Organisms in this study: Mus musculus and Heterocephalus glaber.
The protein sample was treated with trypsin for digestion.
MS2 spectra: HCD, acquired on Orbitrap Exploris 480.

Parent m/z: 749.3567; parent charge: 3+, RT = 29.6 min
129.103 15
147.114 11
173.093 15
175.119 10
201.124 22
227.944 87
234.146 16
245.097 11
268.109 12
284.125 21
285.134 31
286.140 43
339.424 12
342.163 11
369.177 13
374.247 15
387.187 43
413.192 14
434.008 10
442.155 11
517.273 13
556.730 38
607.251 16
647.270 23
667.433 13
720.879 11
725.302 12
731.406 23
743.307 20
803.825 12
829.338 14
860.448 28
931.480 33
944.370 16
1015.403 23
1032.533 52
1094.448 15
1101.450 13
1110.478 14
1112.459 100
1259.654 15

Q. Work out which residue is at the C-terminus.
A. R = arginine.

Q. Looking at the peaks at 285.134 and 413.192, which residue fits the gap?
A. The distance between the peaks is 128.058, which fits the residue mass of glutamine (Q), 128.059.

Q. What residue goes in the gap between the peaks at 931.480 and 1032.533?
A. The gap comes to 101.053. The residue that fits is threonine (T), residue mass 101.048.

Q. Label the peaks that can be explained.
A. y1 at 175.119; y3 at 374.247; y6 at 731.406; y7 at 860.448; y8 at 931.480; y9 at 1032.533; y12 at 1259.654; b2 at 285.134; b3 at 413.192; b6 at 743.307; b10 at 1101.450; b6-H2O at 725.302

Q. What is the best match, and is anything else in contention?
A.
#1 FHQDQSPM(ox)GGLTAEDIEKAR	0.95

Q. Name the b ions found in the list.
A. b2, b3, b6 and b10.

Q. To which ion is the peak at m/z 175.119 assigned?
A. m/z 175.119 is labelled y1, which refers to the last residue (R), charge 1+.

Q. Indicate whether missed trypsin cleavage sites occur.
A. 1 in total, after K18.

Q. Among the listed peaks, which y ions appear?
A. y1, y3, y6, y7, y8, y9 and y12.